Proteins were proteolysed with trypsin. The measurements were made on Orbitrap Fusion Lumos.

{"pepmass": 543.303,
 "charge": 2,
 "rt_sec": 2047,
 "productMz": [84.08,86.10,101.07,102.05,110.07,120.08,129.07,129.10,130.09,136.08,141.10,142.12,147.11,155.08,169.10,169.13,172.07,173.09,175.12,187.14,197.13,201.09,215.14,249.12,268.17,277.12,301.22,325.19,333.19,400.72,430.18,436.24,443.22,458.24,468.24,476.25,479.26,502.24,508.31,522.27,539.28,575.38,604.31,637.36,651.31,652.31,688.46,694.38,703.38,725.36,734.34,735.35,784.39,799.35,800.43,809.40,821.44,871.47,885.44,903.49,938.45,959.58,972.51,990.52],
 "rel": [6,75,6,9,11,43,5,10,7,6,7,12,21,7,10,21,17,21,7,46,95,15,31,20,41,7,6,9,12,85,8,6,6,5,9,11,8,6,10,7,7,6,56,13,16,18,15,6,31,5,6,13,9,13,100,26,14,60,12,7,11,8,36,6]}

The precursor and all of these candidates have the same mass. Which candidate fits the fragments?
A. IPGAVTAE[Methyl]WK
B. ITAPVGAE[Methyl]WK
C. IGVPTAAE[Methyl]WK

Best fit: B
In terms of matched b and y ions, the counts are 5 for A, 11 for B and 4 for C.

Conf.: 0.90
Fragment ions:
imm(K-NH3) 84.08
imm(L/I) 86.10
GA-CO internal 101.07
GA internal 129.07
y1-H2O+ 129.10
y1-NH3+ 130.09
AP-CO internal 141.10
y1+ 147.11
TA-H2O internal 155.08
AP internal 169.10
TA internal 173.09
a2+ 187.14
b2-H2O+ 197.13
b2+ 215.14
b3-H2O+ 268.17
APVG internal 325.19
y2+ 333.19
y7++ 400.72
y8++ 436.24
y3-H2O+ 458.24
PVGAE[Methyl] internal 468.24
y3+ 476.25
y5+ 604.31
y6+ 703.38
y7+ 800.43
y8+ 871.47
y9+ 972.51